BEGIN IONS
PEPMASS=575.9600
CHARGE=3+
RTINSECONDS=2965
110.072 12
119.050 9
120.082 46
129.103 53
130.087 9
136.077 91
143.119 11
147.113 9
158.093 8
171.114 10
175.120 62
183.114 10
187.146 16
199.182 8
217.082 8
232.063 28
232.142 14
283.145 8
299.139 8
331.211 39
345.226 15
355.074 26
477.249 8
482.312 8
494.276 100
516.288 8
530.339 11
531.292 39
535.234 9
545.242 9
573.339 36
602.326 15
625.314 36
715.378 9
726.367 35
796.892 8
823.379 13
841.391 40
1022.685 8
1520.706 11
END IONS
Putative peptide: LKYYFAVDTMYVGR, probability 0.90
Molecular formula: C82H120N18O21S; Monoisotopic mass: 1724.8596 Da; Precursor mass error: -0.8 ppm; Matched intensity: 60%; Bond coverage: 8 of 13; Measured neutral mass: 1724.858 Da; Order not shown by the fragments: L1-F5, A6-V7
Fragment ions: 175.120 y1, 232.142 y2, 331.211 y3, 494.276 y4, 625.314 y5, 726.367 y6, 841.391 y7, 715.378 b5, 158.093 y1-NH3, 477.249 y4-NH3, 823.379 y7-H2O, 143.119 int. AV-CO, 171.114 int. AV, 217.082 int. DT, 545.242 int. YYFA, 120.082 immonium F, 136.077 immonium Y

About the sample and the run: The sample analysed here came from Homo sapiens. Protein digestion was performed with trypsin. Fragmentation was carried out by HCD.